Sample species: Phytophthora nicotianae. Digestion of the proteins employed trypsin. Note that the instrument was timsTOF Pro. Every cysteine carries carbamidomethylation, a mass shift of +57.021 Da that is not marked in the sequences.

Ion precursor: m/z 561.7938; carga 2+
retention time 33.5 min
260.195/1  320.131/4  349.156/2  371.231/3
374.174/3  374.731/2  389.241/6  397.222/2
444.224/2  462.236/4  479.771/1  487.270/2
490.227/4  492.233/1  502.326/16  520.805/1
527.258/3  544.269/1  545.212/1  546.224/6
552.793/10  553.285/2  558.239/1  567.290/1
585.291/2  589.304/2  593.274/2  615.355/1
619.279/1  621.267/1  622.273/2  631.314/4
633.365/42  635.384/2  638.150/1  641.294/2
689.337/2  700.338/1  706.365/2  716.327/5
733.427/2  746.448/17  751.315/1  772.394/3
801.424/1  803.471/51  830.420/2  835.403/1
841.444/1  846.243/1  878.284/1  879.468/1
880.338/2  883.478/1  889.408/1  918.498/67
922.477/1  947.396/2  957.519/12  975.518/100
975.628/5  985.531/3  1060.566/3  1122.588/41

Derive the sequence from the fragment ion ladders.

From precursor m/z 561.7938 and charge 2+, the neutral mass comes to 1121.573 Da.

y series, C-terminal end first, starting from the mass of water plus a proton (19.018):
y2 260.195: +241.177 = a gap that may be K + L/I (this step gives no order)
y3 389.241: +129.046 = E
y4 502.326: +113.085 = L/I
y5 633.365: +131.039 = M
y6 746.448: +113.083 = L/I
y7 803.471: +57.023 = G
y8 918.498: +115.027 = D
y9 975.518: +57.020 = G
From: last y ion; to: whole peptide (MH+); difference: 147.06 = F

b ions in order from the N-terminus, measured from a proton (1.007):
b(n) 490.227: +489.220 = an unassigned stretch
b(n) 621.267: +131.040 = M

From these steps alone: FGDGLMLE<241.177>. L = Leu or Ile.

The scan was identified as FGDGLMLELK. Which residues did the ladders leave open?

241.177 Da is LK, whose residues add up to 241.179.
The whole peptide comes to 1121.579 Da, against 1121.573 measured.

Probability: 99%
Peak identities:
ion	m/z
y2	260.195
y3	389.241
y4	502.326
y5	633.365
y6	746.448
y7	803.471
y8	918.498
y9	975.518
b5	490.227
b6	621.267
y3-H2O	371.231
y5-H2O	615.355
y9-H2O	957.519
a5	462.236
a6	593.274
p-H2O^2+	552.793
p-NH3^2+	553.285
p	1122.588
int(MLE)	374.174